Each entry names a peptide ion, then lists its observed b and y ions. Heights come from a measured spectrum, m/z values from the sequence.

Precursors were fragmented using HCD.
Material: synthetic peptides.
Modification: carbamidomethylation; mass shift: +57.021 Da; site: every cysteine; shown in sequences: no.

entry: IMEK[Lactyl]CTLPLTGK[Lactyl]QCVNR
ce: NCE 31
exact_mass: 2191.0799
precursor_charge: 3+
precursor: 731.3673
mz: [175.119, 245.132, 289.162, 388.230, 467.232, 574.291, 622.824, 658.833, 676.320, 822.920, 876.436, 933.457, 948.453, 974.485, 1045.506]
intensity: [1.00, 0.18, 0.25, 0.35, 0.14, 0.43, 0.05, 0.12, 0.03, 0.05, 0.10, 0.21, 0.04, 0.02, 0.04]
label: ["y1+", "b2+", "y2+", "y3+", "y7++", "b4+", "y10++", "b11++", "y5+", "b13++", "y6+", "y7+", "b7+", "y15++", "b8+"]

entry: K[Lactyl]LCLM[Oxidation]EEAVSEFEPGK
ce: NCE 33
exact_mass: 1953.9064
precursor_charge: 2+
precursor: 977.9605
mz: [147.113, 204.134, 301.187, 314.207, 430.230, 1221.563]
intensity: [0.48, 1.00, 0.38, 0.59, 0.30, 0.55]
label: ["y1+", "y2+", "y3+", "b2+", "y4+", "y11+"]

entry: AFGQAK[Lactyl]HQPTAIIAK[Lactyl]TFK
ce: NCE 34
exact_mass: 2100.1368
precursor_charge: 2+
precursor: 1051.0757
mz: [147.113, 219.113, 276.134, 294.181, 395.229, 404.193, 475.230, 569.786, 595.345, 605.304, 661.846, 666.382, 675.346, 713.906, 718.388, 779.466, 812.405, 813.964, 849.483, 892.550, 904.489, 940.464, 942.023, 963.587, 1015.557, 1064.635, 1138.564, 1161.688, 1209.601, 1289.746, 1322.685, 1426.805, 1435.769, 1506.806, 1626.921, 1697.958, 1706.922, 1807.970]
intensity: [0.19, 0.14, 0.06, 0.34, 0.38, 0.15, 0.15, 0.06, 0.32, 0.13, 0.09, 0.35, 0.17, 0.04, 0.03, 0.21, 0.50, 0.06, 0.05, 0.09, 0.02, 0.81, 0.06, 0.06, 0.04, 0.04, 0.04, 1.00, 0.19, 0.23, 0.26, 0.33, 0.17, 0.17, 0.06, 0.03, 0.06, 0.02]
label: ["y1+", "b2+", "b3+", "y2+", "y3+", "b4+", "b5+", "b10++", "y4+", "b11++", "b12++", "y5+", "b6+", "y12++", "b13++", "y6+", "b7+", "y13++", "y14++", "y7+", "b16++", "b8+", "y16++", "y8+", "y17++", "y9+", "b10+", "y10+", "b11+", "y11+", "b12+", "y12+", "b13+", "b14+", "y13+", "y14+", "b15+", "b16+"]

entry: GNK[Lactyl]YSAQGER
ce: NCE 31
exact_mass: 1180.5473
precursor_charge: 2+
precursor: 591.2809
mz: [172.072, 175.119, 304.162, 347.164, 361.183, 372.188, 405.691, 411.193, 489.242, 505.749, 535.251, 560.279, 562.770, 622.283, 647.311, 693.320, 810.374, 821.379, 1010.490]
intensity: [0.15, 0.20, 0.04, 0.01, 0.19, 0.64, 0.01, 0.01, 0.13, 0.09, 0.02, 0.22, 0.01, 0.01, 1.00, 0.01, 0.80, 0.01, 0.15]
label: ["b2+", "y1+", "y2+", "b6++", "y3+", "b3+", "y7++", "b7++", "y4+", "y8++", "b4+", "y5+", "y9++", "b5+", "y6+", "b6+", "y7+", "b7+", "y8+"]

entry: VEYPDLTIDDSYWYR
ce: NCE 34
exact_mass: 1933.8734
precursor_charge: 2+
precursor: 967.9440
mz: [175.119, 229.118, 338.182, 524.262, 931.477, 1046.504, 1161.531, 1248.563, 1411.626]
intensity: [0.33, 0.03, 0.04, 0.03, 1.00, 0.83, 0.73, 0.03, 0.08]
label: ["y1+", "b2+", "y2+", "y3+", "b8+", "b9+", "b10+", "b11+", "b12+"]

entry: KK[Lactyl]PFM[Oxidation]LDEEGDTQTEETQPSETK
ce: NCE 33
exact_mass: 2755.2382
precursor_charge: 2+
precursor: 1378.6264
mz: [248.160, 329.218, 561.288, 790.394, 919.437, 1378.633, 1550.682]
intensity: [0.17, 0.29, 1.00, 0.13, 0.12, 0.65, 0.13]
label: ["y2+", "b2+", "y5+", "y7+", "y8+", "y12+", "y14+"]

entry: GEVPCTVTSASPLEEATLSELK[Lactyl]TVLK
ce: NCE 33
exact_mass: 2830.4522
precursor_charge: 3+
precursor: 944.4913
mz: [147.113, 187.071, 260.197, 286.140, 359.265, 460.313, 660.429, 773.513, 902.556, 989.588, 1002.456, 1102.672, 1203.719, 1274.757, 1403.799]
intensity: [0.43, 0.37, 0.37, 0.18, 0.20, 0.48, 0.42, 0.31, 0.29, 1.00, 0.55, 0.29, 0.41, 0.17, 0.11]
label: ["y1+", "b2+", "y2+", "b3+", "y3+", "y4+", "y5+", "y6+", "y7+", "y8+", "b10+", "y9+", "y10+", "y11+", "y12+"]

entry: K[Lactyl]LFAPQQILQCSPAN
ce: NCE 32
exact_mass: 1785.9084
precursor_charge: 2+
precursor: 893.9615
mz: [133.061, 204.098, 301.151, 314.207, 388.183, 443.245, 461.276, 499.787, 532.313, 556.329, 629.366, 757.424, 885.483, 998.567, 1111.651, 1239.710]
intensity: [0.06, 0.13, 1.00, 0.21, 0.20, 0.04, 0.25, 0.04, 0.14, 0.01, 0.02, 0.03, 0.09, 0.16, 0.07, 0.02]
label: ["y1+", "y2+", "y3+", "b2+", "y4+", "b7++", "b3+", "b8++", "b4+", "b9++", "b5+", "b6+", "b7+", "b8+", "b9+", "b10+"]

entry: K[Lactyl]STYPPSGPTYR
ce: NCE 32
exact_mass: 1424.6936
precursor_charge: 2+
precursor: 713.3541
mz: [175.119, 288.155, 338.182, 389.198, 389.203, 417.206, 437.725, 519.256, 536.283, 593.304, 680.336, 777.389, 874.442, 1037.505, 1138.553, 1225.585]
intensity: [0.47, 0.23, 0.01, 0.43, 0.43, 0.02, 0.19, 0.01, 0.06, 0.04, 0.04, 0.27, 1.00, 0.14, 0.10, 0.09]
label: ["y1+", "b2+", "y2+", "y7++", "b3+", "b7++", "y8++", "y9++", "y4+", "y5+", "y6+", "y7+", "y8+", "y9+", "y10+", "y11+"]

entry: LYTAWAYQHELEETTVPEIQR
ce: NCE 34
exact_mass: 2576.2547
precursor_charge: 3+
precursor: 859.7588
mz: [175.119, 277.155, 303.178, 321.682, 378.202, 416.262, 449.239, 545.304, 642.357, 706.356, 741.425, 790.899, 842.473, 936.460, 943.521, 968.460, 971.979, 1065.019, 1072.563, 1100.537, 1151.061, 1201.606, 1263.579, 1314.690, 1443.733, 1580.792, 1708.850]
intensity: [0.24, 0.22, 0.04, 0.09, 0.09, 0.13, 0.02, 0.05, 1.00, 0.03, 0.16, 0.04, 0.19, 0.02, 0.18, 0.02, 0.04, 0.02, 0.17, 0.04, 0.05, 0.14, 0.05, 0.14, 0.10, 0.07, 0.02]
label: ["y1+", "b2+", "y2+", "y5++", "b3+", "y3+", "b4+", "y4+", "y5+", "b6+", "y6+", "y13++", "y7+", "y15++", "y8+", "b16++", "y16++", "y17++", "y9+", "y18++", "y19++", "y10+", "b10+", "y11+", "y12+", "y13+", "y14+"]

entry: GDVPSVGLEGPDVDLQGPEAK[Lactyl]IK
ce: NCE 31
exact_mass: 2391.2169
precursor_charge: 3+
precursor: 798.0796
mz: [147.113, 173.056, 260.197, 369.177, 379.226, 407.737, 456.209, 460.313, 471.766, 531.350, 555.277, 585.822, 725.383, 757.445, 769.907, 814.467, 834.428, 854.425, 919.481, 942.525, 969.015, 1008.500, 1055.609, 1061.057, 1067.021, 1110.592, 1123.527, 1170.636, 1222.595, 1269.705, 1337.622, 1481.785, 1538.806]
intensity: [0.52, 0.04, 0.09, 0.15, 0.18, 0.08, 0.12, 0.22, 0.07, 0.25, 0.40, 0.01, 0.13, 0.30, 0.05, 1.00, 0.04, 0.19, 0.06, 0.35, 0.01, 0.02, 0.04, 0.02, 0.04, 0.01, 0.05, 0.09, 0.04, 0.02, 0.12, 0.01, 0.02]
label: ["y1+", "b2+", "y2+", "b4+", "y6++", "y7++", "b5+", "y3+", "y8++", "y4+", "b6+", "y10++", "b8+", "y6+", "y14++", "y7+", "y15++", "b9+", "y17++", "y8+", "y18++", "b11+", "y9+", "y20++", "b21++", "y21++", "b12+", "y10+", "b13+", "y11+", "b14+", "y13+", "y14+"]